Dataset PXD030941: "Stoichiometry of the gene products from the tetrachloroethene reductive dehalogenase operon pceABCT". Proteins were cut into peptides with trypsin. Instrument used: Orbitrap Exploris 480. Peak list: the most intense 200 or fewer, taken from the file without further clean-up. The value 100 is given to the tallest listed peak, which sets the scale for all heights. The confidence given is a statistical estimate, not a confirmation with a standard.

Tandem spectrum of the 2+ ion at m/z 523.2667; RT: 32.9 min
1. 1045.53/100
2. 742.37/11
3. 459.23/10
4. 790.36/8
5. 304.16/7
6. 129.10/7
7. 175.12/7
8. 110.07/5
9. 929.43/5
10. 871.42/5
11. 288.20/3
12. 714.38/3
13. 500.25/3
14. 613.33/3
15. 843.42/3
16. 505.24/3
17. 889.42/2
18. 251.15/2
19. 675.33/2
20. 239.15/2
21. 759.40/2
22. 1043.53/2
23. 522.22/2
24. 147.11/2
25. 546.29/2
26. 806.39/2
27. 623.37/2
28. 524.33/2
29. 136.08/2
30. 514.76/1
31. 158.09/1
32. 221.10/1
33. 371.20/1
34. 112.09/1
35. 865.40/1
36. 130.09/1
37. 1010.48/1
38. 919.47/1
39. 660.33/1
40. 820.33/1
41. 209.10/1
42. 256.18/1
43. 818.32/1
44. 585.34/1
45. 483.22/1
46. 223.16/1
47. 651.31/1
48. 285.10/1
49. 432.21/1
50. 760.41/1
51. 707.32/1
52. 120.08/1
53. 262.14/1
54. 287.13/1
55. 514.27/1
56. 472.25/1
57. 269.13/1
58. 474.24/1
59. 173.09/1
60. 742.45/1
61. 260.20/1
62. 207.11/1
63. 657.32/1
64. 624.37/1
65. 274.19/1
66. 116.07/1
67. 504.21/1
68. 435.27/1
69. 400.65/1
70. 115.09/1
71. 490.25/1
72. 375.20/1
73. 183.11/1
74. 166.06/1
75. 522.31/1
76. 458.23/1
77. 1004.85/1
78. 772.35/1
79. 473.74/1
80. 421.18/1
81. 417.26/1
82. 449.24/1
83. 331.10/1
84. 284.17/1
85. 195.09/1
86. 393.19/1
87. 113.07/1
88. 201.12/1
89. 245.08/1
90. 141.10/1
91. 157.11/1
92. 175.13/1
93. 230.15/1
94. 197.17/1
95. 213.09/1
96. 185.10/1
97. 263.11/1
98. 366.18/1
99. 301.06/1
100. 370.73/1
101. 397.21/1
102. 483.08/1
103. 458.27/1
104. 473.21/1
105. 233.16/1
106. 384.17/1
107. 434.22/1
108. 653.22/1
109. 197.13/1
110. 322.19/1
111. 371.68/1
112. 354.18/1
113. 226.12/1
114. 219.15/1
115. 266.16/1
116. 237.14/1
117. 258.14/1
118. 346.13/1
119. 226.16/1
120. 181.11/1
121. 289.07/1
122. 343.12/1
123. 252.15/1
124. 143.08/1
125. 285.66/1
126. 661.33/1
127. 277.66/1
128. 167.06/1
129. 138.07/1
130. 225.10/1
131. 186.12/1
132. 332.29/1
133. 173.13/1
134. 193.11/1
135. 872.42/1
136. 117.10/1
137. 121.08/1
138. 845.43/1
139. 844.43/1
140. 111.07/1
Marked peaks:
- 112.09: Imm-R-17
- 157.11: y1-18
- 158.09: y1-17
- 175.12: y1
- 239.15: b2-17
- 256.18: b2
- 287.13: y2-17
- 304.16: y2
- 354.18: b3-17
- 371.20: b3
- 472.25: a4
- 473.74: y7^2+
- 483.22: b4-17
- 500.25: b4
- 514.27: prec-18^2+
- 514.76: prec-17^2+
- 546.29: y4
- 585.34: a5
- 613.33: b5
- 657.32: y5-18
- 675.33: y5
- 714.38: a6
- 742.37: b6
- 772.35: y6-18
- 790.36: y6
- 843.42: a7
- 844.43: a7 M+1
- 871.42: b7
- 872.42: b7 M+1
- 929.43: y7-17
- 1045.53: prec
Best candidate: VRDEIEER
Confidence: secure
Elemental formula: C42H72N14O17
Theoretical neutral mass: 1044.5200 Da
Share of listed intensity explained: 66%
Neutral mass: 1044.519 Da
Order not shown by the fragments: none